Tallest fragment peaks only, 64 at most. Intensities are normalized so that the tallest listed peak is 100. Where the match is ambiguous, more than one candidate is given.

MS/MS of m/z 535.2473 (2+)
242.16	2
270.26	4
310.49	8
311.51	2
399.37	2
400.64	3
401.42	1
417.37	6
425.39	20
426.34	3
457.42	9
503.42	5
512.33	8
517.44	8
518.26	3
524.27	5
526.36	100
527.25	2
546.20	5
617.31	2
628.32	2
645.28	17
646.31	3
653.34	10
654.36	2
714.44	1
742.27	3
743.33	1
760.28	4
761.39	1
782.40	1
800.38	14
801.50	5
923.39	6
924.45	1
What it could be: {"[Formyl]-QIM[Oxidation]EVDYK": 0.90}
Chemical formula: C46H72N10O17S
Calculated mass: 1068.4798 Da
Mass error: +0.3 ppm
Matched intensity: 82%
Cleavages seen: 7 of 7
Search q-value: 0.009
Species: Synechocystis sp.
Measured neutral mass: 1068.480 Da
Residues whose order the peaks leave open: none
Marked peaks:
- 242.16: a2
- 270.26: b2
- 400.64: y6^2+
- 425.39: y3
- 426.34: y3 isotope
- 457.42: y7^2+
- 524.27: y4
- 526.36: prec-H2O^2+
- 546.20: b4
- 628.32: b5-NH3
- 645.28: b5
- 646.31: b5 isotope
- 653.34: y5
- 654.36: y5 isotope
- 742.27: b6-H2O
- 760.28: b6
- 761.39: b6 isotope
- 782.40: y6-H2O
- 800.38: y6
- 801.50: y6 isotope
- 923.39: b7
- 924.45: b7 isotope

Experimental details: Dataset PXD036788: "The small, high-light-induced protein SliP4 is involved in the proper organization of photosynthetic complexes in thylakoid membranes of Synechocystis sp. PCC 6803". The sample was obtained from Synechocystis sp. PCC 6803. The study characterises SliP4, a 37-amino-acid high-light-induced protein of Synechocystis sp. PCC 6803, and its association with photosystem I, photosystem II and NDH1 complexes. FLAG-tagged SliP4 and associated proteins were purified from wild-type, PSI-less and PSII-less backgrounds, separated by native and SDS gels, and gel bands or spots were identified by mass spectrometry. Proteins were cut into peptides with trypsin. Source instrument: LTQ Orbitrap Velos. The fragment scans are low resolution (about ±0.5 m/z).